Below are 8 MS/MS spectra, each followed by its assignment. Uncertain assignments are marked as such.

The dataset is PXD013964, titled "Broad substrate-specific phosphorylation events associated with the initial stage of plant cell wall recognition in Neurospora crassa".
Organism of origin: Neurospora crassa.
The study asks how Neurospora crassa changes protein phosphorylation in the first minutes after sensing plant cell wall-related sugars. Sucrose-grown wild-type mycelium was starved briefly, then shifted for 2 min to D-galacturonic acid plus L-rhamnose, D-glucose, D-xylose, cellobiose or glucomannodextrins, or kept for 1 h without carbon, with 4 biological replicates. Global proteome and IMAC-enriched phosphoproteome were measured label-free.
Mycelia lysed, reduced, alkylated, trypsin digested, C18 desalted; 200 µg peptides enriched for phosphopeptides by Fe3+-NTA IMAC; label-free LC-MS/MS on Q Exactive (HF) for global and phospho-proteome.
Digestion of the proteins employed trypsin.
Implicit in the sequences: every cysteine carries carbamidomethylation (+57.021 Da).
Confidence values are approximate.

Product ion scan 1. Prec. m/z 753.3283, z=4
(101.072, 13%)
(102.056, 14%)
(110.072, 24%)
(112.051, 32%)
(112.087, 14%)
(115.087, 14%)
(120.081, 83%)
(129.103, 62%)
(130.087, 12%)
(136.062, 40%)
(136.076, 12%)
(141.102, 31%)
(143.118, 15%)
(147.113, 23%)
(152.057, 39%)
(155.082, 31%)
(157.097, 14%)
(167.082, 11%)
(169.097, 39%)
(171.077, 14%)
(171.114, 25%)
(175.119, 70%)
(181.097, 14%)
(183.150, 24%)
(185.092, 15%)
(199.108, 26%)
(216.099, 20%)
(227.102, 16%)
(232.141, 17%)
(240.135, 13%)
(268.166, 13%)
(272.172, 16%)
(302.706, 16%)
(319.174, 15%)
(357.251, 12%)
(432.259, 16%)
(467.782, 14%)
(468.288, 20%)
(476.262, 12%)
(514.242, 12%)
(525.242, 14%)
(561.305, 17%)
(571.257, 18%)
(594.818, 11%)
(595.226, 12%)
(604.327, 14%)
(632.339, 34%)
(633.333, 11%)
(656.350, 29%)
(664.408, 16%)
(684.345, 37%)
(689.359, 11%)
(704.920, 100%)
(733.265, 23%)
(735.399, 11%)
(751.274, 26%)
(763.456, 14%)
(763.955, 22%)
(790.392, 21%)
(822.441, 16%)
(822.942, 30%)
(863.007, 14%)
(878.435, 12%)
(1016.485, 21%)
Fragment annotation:
175.119 y1 +R
232.141 y2 +G
319.174 y3 +S
432.259 y4 +L
561.305 y5 +E
632.339 y6 +A
751.274 y13(2+)
514.242 b5
571.257 b6 +G
684.345 b7 +I
476.262 b10(2+) +PAV
656.350 a7
101.072 imm(Q)
102.056 imm(E)
112.087 imm(R-17)
Suggested sequence: GRQGDGIPAVDDAEKEDS[Phospho]DEDVAELSGR 0.90
Modified residues: phosphorylation on S18
Theoretical neutral mass: 3009.2837 Da
Matched intensity: 24%

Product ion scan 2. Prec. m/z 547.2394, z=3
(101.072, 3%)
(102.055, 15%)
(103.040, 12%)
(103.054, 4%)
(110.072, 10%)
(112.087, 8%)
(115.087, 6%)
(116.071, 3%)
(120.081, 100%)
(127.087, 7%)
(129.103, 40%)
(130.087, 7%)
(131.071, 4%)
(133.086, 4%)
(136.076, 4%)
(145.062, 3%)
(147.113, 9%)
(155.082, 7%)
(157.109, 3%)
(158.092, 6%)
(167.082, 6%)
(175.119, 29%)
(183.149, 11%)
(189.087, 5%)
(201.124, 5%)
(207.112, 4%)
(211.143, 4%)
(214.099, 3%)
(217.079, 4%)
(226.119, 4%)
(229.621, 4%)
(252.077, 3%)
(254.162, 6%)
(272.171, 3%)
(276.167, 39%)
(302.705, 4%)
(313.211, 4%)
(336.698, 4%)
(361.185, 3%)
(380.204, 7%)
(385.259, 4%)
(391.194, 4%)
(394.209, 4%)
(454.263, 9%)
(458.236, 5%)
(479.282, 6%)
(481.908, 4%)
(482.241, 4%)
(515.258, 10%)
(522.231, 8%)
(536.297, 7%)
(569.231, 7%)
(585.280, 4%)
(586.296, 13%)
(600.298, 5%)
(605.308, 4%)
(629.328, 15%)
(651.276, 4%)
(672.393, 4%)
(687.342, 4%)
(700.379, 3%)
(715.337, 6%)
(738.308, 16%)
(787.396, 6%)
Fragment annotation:
175.119 y1 +R
276.167 y2 +T
391.194 y3 +D
522.231 y4 +M
651.276 y5 +E
738.308 y6 +S
569.231 b5
157.109 y1-18
158.092 y1-17
102.055 imm(E)
112.087 imm(R-17)
120.081 imm(F)
Suggested sequence: KSS[Phospho]VSSFVSEMDTR 0.30; else KSSVS[Phospho]SFVSEMDTR 0.30; else KSSVSS[Phospho]FVSEMDTR 0.20; else KS[Phospho]SVSSFVSEMDTR 0.15
The peaks do not settle the modification site.

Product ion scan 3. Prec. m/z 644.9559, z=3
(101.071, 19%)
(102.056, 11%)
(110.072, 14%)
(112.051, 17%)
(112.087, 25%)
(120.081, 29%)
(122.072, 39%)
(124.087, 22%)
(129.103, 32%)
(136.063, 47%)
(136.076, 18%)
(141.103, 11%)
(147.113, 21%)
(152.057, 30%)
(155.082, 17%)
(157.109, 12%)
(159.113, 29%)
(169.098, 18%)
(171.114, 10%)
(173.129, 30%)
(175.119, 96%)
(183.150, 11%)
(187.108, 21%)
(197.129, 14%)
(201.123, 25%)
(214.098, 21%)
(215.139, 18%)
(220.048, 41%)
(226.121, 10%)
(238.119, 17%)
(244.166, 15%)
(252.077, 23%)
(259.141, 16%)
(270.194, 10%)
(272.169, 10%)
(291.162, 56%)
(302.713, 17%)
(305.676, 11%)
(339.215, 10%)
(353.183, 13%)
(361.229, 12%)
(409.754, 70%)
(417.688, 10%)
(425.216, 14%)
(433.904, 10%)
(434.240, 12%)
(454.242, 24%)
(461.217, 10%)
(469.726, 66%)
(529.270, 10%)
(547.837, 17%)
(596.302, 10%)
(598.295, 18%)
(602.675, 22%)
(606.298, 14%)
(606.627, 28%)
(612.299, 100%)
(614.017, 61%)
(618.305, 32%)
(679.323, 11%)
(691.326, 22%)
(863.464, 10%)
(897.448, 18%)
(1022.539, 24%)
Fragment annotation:
175.119 y1 +R
291.162 y4(2+) +YSR
469.726 y7(2+) +NQD
691.326 y12(2+)
270.194 b2 +RL
157.109 y1-18
679.323 y5-17
461.217 y7-17(2+)
339.215 b3-98
454.242 b4-98
598.295 b6-98
897.448 b9-98
612.299 parent-98(3+)
101.071 imm(Q)
112.087 imm(R-17)
136.076 imm(Y)
Suggested sequence: RLS[Phospho]DGSIADNQDYSRR 0.85
Modified residues: phosphorylation on S3
Theoretical neutral mass: 1931.8487 Da
Matched intensity: 34%

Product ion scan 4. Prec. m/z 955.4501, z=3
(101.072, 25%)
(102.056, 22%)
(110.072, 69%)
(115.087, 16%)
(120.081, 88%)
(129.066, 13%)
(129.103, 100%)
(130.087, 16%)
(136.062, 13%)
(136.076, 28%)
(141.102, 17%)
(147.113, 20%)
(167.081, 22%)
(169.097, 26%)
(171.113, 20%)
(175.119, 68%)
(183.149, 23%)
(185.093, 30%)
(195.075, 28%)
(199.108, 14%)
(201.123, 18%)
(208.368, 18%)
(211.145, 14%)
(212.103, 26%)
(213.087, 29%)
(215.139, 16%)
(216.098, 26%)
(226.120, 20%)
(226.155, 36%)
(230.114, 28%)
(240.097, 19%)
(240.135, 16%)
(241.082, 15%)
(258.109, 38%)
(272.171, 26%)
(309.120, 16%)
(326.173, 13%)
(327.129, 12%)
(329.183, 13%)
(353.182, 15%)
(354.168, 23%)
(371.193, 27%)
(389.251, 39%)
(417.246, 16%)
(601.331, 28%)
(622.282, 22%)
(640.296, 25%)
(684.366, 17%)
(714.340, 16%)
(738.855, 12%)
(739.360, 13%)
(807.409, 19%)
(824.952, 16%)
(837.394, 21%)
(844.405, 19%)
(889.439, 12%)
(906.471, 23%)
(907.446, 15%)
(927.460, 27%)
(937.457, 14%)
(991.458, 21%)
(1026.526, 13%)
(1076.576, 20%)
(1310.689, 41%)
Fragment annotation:
175.119 y1 +R
389.251 y3 +LT
601.331 y5 +PD
991.458 y8 +NEM[Oxidation]
258.109 b2 +QE
371.193 b3 +L
937.457 b17(2+)
684.366 y6-64
927.460 y8-64
1026.526 y9-64
240.097 b2-18
241.082 b2-17
353.182 b3-18
354.168 b3-17
640.296 b6-17
101.072 a1
230.114 a2
326.173 int. PDL
329.183 int. NTL
102.056 imm(E)
110.072 imm(H)
Suggested sequence: QELANTLLKPSTSSS[Phospho]HVNEM[Oxidation]PDLTR 0.30; else QELANTLLKPSTSS[Phospho]SHVNEM[Oxidation]PDLTR 0.20; else QELANTLLKPS[Phospho]TSSSHVNEM[Oxidation]PDLTR 0.15; else QELANTLLKPSTS[Phospho]SSHVNEM[Oxidation]PDLTR 0.15
The peaks do not settle the modification site.

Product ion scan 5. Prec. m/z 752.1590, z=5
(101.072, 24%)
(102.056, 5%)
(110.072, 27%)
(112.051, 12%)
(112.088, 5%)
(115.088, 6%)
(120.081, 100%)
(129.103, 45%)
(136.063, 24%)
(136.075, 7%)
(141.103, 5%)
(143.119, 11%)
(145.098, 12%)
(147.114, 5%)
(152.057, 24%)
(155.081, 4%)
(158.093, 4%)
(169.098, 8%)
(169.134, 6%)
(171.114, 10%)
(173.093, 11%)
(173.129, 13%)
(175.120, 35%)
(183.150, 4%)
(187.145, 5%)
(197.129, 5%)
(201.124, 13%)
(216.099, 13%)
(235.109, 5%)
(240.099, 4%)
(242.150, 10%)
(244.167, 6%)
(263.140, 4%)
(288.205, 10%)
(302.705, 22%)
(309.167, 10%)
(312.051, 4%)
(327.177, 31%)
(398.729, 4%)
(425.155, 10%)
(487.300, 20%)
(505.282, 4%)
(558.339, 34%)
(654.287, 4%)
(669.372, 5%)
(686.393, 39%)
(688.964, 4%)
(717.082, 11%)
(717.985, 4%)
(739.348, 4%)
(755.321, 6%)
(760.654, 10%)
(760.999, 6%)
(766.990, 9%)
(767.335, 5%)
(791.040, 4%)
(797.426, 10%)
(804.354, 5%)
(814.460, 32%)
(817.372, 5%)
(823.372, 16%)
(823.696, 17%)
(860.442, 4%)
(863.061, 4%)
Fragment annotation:
175.120 y1 +R
288.205 y2 +L
487.300 y4 +AQ
558.339 y5 +A
686.393 y6 +Q
814.460 y7 +Q
425.155 b3 +RST[Phospho]
804.354 b21(3+)
823.372 b22(3+) +G
158.093 y1-17
669.372 y6-17
797.426 y7-17
327.177 b3-98
654.287 b6-98
143.119 int. LG-28
171.114 int. LG
216.099 int. QS
235.109 int. FS
242.150 int. QL
101.072 imm(Q)
110.072 imm(H)
112.088 imm(R-17)
120.081 imm(F)
Suggested sequence: RST[Phospho]PDDSRPQSHASQHSQSQLGFSQLQQAAQLR 0.50; else RS[Phospho]TPDDSRPQSHASQHSQSQLGFSQLQQAAQLR 0.30
The peaks do not settle the modification site.

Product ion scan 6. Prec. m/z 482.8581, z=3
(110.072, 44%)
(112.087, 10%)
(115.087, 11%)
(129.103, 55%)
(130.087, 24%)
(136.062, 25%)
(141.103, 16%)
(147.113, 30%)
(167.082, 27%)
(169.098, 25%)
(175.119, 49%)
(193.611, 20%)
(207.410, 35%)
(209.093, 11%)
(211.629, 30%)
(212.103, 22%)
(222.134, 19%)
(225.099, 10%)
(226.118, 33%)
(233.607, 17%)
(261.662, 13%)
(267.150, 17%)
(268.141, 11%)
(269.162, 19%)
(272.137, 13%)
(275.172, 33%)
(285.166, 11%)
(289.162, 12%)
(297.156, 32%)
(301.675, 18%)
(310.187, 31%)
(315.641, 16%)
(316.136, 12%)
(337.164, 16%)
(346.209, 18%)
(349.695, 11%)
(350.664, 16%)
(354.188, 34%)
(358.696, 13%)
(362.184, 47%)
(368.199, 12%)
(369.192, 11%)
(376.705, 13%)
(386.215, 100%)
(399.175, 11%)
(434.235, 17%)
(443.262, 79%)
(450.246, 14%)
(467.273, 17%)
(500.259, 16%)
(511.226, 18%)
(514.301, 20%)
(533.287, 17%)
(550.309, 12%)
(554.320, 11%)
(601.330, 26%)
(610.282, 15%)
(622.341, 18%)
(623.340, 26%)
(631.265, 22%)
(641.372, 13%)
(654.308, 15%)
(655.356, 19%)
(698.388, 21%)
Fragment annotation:
175.119 y1 +R
289.162 y2 +N
386.215 y3 +P
193.611 y3(2+)
500.259 y4 +N
272.137 y2-17
369.192 y3-17
112.087 imm(R-17)
Suggested sequence: IDRS[Phospho]MS[Phospho]PNPNR 0.90
Modified residues: phosphorylation on S4 and phosphorylation on S6
Theoretical neutral mass: 1445.5524 Da
Matched intensity: 16%

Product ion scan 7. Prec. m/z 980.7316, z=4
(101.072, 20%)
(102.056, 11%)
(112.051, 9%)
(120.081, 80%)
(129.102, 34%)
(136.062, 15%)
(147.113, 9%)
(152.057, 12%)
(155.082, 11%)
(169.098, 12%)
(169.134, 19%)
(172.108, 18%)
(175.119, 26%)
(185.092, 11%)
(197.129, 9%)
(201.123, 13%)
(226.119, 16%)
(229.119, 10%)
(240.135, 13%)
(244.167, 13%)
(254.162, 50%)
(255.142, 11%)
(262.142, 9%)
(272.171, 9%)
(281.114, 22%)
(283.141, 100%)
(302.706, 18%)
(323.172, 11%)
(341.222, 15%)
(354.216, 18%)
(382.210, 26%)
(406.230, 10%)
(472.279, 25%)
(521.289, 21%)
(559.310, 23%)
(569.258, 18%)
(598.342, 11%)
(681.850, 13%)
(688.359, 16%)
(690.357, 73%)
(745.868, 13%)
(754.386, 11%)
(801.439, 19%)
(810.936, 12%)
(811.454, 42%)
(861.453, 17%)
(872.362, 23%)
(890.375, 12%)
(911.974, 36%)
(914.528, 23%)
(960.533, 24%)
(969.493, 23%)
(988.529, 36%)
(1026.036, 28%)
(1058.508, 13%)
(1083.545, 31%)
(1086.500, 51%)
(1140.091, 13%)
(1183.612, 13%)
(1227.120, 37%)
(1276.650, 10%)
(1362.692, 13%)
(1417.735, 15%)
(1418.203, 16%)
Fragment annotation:
175.119 y1 +R
598.342 y5
811.454 y7 +GR
406.230 y7(2+)
690.357 y13(2+)
754.386 y14(2+) +Q
810.936 y15(2+) +L
861.453 y16(2+) +T
911.974 y17(2+) +T
969.493 y18(2+) +D
1026.036 y19(2+) +L
1083.545 y20(2+) +D
1140.091 y21(2+) +L
1183.612 y22(2+) +S
1227.120 y23(2+) +S
1276.650 y24(2+) +V
1417.735 y27(2+) +PGQ
254.162 b2 +RP
890.375 b8
1086.500 b10 +PV
1362.692 y13-17
681.850 y13-17(2+)
745.868 y14-17(2+)
521.289 b5-98
872.362 b8-18
988.529 b10-98
1058.508 a10
155.082 int. PG
169.134 int. PV-28
185.092 int. PS
197.129 int. PV
201.123 int. SL
226.119 int. QP
229.119 int. LD
283.141 int. PGQ
323.172 int. QPP
382.210 int. VPGQ
569.258 int. PPTASD
101.072 imm(Q)
Suggested sequence: RPPST[Phospho]PSSPVPGQVSSLDLDTTLQPPTASDGRPQPTR 0.45; else RPPS[Phospho]TPSSPVPGQVSSLDLDTTLQPPTASDGRPQPTR 0.25; else RPPSTPSS[Phospho]PVPGQVSSLDLDTTLQPPTASDGRPQPTR 0.20; else RPPSTPS[Phospho]SPVPGQVSSLDLDTTLQPPTASDGRPQPTR 0.05
The peaks do not settle the modification site.

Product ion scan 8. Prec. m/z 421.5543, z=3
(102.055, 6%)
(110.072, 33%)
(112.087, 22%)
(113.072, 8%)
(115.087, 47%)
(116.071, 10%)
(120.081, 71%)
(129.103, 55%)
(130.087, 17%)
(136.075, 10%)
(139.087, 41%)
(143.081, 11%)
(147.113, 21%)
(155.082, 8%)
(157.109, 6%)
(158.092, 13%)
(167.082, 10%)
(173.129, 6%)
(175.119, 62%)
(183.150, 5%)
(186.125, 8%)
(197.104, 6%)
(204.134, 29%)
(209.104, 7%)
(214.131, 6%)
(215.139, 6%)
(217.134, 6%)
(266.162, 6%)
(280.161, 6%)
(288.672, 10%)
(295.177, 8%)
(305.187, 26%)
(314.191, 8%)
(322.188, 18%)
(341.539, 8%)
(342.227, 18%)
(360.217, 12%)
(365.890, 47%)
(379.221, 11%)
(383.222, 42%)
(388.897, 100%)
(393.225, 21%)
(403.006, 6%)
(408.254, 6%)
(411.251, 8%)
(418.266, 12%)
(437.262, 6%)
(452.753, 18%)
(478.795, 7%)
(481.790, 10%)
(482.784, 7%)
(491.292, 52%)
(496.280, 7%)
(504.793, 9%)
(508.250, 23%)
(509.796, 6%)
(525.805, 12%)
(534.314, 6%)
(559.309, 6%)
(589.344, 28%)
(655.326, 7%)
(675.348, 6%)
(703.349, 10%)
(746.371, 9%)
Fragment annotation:
175.119 y1 +R
322.188 y2 +F
589.344 y5 +PGI
295.177 y5(2+)
365.890 y9(3+)
157.109 y1-18
158.092 y1-17
491.292 y8-17(2+)
167.082 b2-98
288.672 b5-98(2+)
388.897 parent-98(3+)
112.087 imm(R-17)
120.081 imm(F)
Suggested sequence: S[Phospho]PPRRPGIFR 0.90
Modified residues: phosphorylation on S1
Theoretical neutral mass: 1261.6445 Da
Matched intensity: 40%